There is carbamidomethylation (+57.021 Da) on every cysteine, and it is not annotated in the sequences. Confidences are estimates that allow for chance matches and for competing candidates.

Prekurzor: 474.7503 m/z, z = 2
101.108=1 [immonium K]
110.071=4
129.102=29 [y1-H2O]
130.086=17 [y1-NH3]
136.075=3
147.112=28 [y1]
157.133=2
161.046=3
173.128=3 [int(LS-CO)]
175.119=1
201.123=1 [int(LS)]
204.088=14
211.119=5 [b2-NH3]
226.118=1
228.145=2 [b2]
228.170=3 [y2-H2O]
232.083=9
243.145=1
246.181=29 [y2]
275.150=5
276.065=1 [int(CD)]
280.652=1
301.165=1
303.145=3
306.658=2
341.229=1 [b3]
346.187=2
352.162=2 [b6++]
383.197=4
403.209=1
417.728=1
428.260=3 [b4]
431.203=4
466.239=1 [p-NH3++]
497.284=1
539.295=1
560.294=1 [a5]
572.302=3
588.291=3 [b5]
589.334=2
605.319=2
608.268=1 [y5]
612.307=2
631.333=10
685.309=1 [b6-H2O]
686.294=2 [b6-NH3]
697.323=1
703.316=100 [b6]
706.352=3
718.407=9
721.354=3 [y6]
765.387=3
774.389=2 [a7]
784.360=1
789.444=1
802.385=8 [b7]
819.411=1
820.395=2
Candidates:
1. ARLSCDVK	0.99
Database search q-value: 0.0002
Source protein: Gephyrin (GPHN, Q9NQX3)
Position in protein: 659-666
Species: Homo sapiens

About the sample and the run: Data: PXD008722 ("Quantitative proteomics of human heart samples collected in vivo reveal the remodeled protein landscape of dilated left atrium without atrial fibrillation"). This one is from Homo sapiens. The sample: material: right atrium biopsy; clinical group: mitral valve regurgitation; fraction: 3. The peptides come from proteins digested with trypsin. Fragment spectra were generated by HCD and measured on Q Exactive.